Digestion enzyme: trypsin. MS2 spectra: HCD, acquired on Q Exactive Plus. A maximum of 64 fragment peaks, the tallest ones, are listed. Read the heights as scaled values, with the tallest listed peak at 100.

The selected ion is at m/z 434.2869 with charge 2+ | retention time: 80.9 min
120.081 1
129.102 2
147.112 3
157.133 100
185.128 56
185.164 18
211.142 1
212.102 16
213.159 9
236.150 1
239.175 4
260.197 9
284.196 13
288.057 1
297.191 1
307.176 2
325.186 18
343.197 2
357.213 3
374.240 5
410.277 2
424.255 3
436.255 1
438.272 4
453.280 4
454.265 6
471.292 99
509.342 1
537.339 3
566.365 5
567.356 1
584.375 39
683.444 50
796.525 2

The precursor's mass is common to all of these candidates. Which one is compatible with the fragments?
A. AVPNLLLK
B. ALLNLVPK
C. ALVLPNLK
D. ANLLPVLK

C fits best. The number of matched b and y ions is 3 for A, 4 for B, 10 for C and 3 for D.

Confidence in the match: 99%
Matched peaks: a2 (157.133), y4 (471.292), b2 (185.128), y6 (683.444), y5 (584.375), int(LPN) (325.186), int(LV-28) (185.164), int(PN) (212.102), b3 (284.196), int(LV) (213.159), y2 (260.197), y4-17 (454.265), y3 (374.240), int(LPNL) (438.272), y4-18 (453.280), y1 (147.112), int(VLPN) (424.255), y3-17 (357.213), y1-18 (129.102), y7 (796.525), int(LP) (211.142), y4^2 (236.150)